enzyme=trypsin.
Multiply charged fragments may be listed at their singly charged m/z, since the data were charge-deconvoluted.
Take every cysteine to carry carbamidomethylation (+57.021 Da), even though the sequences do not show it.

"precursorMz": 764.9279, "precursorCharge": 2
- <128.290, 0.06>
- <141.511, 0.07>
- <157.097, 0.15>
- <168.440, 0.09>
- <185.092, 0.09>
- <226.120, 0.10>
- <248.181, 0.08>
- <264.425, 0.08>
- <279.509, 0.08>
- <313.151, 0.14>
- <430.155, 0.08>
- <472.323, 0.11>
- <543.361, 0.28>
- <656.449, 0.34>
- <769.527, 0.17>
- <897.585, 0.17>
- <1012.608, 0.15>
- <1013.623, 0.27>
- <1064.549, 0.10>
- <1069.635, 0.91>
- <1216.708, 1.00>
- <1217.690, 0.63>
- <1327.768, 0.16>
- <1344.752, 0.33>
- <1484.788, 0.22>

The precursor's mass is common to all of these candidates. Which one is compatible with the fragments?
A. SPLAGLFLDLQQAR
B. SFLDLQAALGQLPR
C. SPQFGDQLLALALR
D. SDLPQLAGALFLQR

SPQFGDQLLALALR, candidate C.

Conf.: 99%
Fragment annotation:
mz,ion
1216.708,y11
1069.635,y10
656.449,y6
1344.752,y12
543.361,y5
769.527,y7
897.585,y8
1012.608,y9
157.097,a2
313.151,b3
472.323,y4
226.120,internal PQ
185.092,b2